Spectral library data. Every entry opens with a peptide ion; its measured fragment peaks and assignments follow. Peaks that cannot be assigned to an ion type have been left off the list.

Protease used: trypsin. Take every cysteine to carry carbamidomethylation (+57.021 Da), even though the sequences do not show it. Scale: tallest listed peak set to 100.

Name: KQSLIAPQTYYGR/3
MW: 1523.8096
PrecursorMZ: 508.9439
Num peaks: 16
120.081 92 b2-H2O++
136.076 60 imm. Y
158.093 10 y1-NH3
175.119 12 y1
215.114 10 y2-NH3
232.140 9 y2
240.133 9 b2-NH3
257.160 9 b2
395.204 31 y3
558.265 36 y4
570.361 14 b5
613.403 10 a6
641.395 44 b6
659.314 100 y5
769.356 12 y6-H2O
787.375 24 y6
Estimated confidence: 0.99

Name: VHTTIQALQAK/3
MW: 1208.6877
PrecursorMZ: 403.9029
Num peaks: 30
84.044 50 imm. Q-NH3
84.081 13 imm. K-NH3
86.096 100 imm. L/I
101.071 39 imm. Q
110.072 7 imm. H
129.102 14 y1-H2O
130.086 7 y1-NH3
147.113 12 y1
157.134 2 internal-AL-CO
185.128 2 internal-AL
200.104 2 internal-QA
200.140 2 y2-H2O
209.141 2 a2
218.150 12 y2
237.135 22 b2
242.150 3 internal-IQ
313.187 9 internal-IQA
320.172 2 b3-H2O
328.198 6 y3-H2O
329.183 8 y3-NH3
338.181 3 b3
346.209 2 y3
421.217 19 b4-H2O
439.230 9 b4
459.291 9 y4
530.331 16 y5
534.305 10 b5-H2O
552.314 5 b5
641.364 15 y6-NH3
658.391 3 y6
Estimated confidence: 0.99